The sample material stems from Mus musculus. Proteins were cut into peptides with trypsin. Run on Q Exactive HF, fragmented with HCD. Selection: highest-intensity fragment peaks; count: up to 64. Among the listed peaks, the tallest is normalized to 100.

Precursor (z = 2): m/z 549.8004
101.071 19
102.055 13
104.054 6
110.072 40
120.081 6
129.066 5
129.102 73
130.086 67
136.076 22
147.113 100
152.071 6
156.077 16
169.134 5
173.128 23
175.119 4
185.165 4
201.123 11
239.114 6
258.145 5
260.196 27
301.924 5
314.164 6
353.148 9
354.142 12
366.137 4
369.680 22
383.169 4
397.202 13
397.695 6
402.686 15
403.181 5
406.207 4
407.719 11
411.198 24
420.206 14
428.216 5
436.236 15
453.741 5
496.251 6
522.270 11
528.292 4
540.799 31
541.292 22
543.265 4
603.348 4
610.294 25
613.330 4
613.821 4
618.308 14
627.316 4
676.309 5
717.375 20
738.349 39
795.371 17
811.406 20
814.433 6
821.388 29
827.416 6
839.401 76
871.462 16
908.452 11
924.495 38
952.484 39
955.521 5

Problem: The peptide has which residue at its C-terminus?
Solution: That is lysine (K).

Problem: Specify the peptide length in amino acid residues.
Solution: Length: 9 residues.

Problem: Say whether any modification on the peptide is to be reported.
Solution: Affirmative: cyclisation to pyroglutamate on the N-terminus.

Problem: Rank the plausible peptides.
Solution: [Gln->pyro-Glu]-QDRINQTIK
Estimated confidence: 0.99

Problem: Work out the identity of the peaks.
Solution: y1 (147.11), b7 (839.40), y1-H2O (129.10), y1-NH3 (130.09), b6 (738.35), b8 (952.48), a8 (924.50), p-H2O++ (540.80), b7-H2O (821.39), y2 (260.20), b5 (610.29), b7-H2O++ (411.20), b6++ (369.68), a7 (811.41), imm(Q) (101.07), b7++ (420.21), b4 (496.25), b3-NH3 (366.14), b3 (383.17), y5 (603.35)

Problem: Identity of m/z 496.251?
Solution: m/z 496.251 is labelled b4, which refers to the first 4 residues (QDRI), charge 1+.